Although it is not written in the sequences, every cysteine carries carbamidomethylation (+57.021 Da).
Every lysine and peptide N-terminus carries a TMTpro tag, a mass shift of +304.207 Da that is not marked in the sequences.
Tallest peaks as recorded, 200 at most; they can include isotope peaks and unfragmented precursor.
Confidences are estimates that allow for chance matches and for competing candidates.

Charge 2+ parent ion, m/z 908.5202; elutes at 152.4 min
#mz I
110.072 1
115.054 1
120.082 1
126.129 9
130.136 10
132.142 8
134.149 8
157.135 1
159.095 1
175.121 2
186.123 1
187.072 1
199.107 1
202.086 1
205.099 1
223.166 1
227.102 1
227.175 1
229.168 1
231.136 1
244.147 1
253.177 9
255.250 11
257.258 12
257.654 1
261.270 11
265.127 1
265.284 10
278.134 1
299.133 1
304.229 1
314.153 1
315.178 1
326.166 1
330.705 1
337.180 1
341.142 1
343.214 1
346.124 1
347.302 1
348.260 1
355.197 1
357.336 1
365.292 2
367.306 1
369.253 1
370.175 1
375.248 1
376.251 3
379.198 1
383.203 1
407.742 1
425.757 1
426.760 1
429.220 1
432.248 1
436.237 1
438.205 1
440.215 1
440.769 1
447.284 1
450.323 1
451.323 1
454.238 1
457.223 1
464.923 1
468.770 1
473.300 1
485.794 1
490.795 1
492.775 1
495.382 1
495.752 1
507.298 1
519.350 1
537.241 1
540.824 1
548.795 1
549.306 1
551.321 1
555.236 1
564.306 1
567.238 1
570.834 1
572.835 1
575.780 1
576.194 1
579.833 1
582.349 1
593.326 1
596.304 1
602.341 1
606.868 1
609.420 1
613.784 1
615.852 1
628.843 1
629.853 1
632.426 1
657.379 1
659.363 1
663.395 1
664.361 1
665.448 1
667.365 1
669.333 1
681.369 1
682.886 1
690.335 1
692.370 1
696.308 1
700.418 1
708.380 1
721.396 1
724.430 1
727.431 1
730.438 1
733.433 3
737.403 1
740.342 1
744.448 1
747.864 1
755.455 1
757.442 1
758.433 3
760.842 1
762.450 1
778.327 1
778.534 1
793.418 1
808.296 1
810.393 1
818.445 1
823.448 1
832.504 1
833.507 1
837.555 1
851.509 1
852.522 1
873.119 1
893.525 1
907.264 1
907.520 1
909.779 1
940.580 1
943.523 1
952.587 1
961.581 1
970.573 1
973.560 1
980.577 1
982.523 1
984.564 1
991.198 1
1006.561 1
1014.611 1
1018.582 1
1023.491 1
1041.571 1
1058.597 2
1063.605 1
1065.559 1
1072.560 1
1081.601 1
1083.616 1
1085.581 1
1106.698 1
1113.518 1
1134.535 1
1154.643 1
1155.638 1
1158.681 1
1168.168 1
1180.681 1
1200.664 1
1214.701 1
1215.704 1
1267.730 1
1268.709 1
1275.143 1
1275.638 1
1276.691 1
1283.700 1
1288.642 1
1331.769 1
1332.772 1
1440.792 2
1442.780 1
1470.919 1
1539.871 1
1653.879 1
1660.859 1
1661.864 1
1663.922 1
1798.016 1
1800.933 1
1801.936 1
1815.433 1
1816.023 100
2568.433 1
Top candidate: APEGVPIDAIIFGGR
Estimated probability: 0.90
Other possibilities: nothing close
Molecular formula: C77[13C]7H135N19[15N]2O23
Precursor error: +2.4 ppm
Explained intensity: 64%
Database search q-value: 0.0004
Order not fixed by the main ion series: P6-D8, F12-G14
Matched peaks: Imm-F = 120.082, reporter = 126.129, reporter = 130.136, reporter = 132.142, reporter = 134.149, y1 = 175.121, a1 = 348.260, b1 = 376.251, y4 = 436.237, b2 = 473.300, y5 = 549.306, b3 = 602.341, b4 = 659.363, a5 = 730.438, y7 = 733.433, b5 = 758.433, y9-H2O = 943.523, y10-NH3 = 1041.571, y10 = 1058.597, b8 = 1083.616, b9 = 1154.643, b9 M+1 = 1155.638, y12 = 1214.701, y12 M+1 = 1215.704, b10 = 1267.730, y14 = 1440.792, precursor = 1816.023

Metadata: The sample was obtained from Cricetulus griseus. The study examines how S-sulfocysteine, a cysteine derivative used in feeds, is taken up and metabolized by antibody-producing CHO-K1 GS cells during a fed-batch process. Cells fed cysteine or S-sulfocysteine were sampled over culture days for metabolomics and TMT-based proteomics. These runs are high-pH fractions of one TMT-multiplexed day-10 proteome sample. Cell pellets lysed in RIPA, reduced/alkylated, on-bead trypsin digestion (KingFisher), TMTpro 16plex labeling, mixed, high-pH reversed-phase fractionation; nanoLC on Aurora C18 column with timsTOF Pro in DDA-PASEF positive mode. Sample conditions: run type: fraction series; strain: CHO-K1 GS; material: cells; extract: tryptic peptides, high pH reversed-phase fraction; fraction: fraction 3. Protein cleavage by trypsin. The spectra were recorded on timsTOF Pro.